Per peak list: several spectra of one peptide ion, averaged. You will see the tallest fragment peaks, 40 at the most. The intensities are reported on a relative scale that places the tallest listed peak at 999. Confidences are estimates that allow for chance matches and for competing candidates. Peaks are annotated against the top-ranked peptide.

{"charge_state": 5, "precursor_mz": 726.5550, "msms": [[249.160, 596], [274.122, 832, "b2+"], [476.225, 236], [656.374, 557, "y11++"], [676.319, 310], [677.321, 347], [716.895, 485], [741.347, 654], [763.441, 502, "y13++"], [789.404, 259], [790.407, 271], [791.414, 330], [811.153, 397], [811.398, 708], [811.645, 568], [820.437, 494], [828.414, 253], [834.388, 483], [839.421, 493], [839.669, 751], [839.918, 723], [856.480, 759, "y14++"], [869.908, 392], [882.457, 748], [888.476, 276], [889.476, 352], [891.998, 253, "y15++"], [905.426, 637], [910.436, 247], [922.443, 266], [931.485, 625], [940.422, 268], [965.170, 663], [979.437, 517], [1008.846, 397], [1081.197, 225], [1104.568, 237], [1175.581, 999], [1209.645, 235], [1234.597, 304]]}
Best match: LC[Carbamidomethyl]LGC[Carbamidomethyl]MTFGEPDRGN[Deamidated]HAWTLPEESSRPIIKR
Estimated confidence: tentative, 60%

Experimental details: Origin (species): Escherichia coli. Which fragmentation method? HCD.